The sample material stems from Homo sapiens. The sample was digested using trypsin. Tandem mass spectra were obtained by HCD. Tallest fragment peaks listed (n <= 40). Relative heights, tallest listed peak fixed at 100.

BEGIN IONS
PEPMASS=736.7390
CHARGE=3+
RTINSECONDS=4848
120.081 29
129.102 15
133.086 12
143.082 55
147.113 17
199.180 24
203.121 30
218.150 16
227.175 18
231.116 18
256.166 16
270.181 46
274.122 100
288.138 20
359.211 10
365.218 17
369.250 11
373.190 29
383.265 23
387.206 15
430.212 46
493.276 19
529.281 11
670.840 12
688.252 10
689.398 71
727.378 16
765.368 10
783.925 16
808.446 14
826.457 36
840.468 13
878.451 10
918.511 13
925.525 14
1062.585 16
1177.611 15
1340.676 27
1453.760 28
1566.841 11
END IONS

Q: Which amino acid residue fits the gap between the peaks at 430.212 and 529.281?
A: The spacing comes out at 99.069. That corresponds to valine (V), residue mass 99.068.

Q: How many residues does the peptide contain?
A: It contains 20 residues.

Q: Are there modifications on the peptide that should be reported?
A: Affirmative: carbamylation on the N-terminus.

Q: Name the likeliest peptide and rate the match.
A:
1) (carb)-VMVGVIILYDHVHPVGAFAK, 99%

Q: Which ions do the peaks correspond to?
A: b2 at 274.122, y7 at 689.398, b1 at 143.082, internal GVI at 270.181, b4 at 430.212, y8 at 826.457, internal MV-CO at 203.121, imm. F at 120.081, b3 at 373.190, y13 at 1453.760, y12 at 1340.676, internal II-CO at 199.180, internal GVII at 383.265, internal MVG at 288.138, y5 at 493.276, internal II at 227.175, internal MV at 231.116, y3 at 365.218, y1 at 147.113, y2 at 218.150, y13(2+) at 727.378, y10 at 1062.585, internal VGV at 256.166, y14(2+) at 783.925, y11 at 1177.611, internal MVGV at 387.206, y1-H2O at 129.102, y9 at 925.525, y17(2+) at 918.511, y15(2+) at 840.468, y12(2+) at 670.840, internal VGVI at 369.250, b5 at 529.281, y14 at 1566.841

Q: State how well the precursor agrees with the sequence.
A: That is an error of +1.2 ppm, since the calculated m/z is 736.7381.

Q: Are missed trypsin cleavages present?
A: No missed sites.

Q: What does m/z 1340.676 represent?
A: Peak at m/z 1340.676, assigned y12: the last 12 residues (YDHVHPVGAFAK), charge 1+.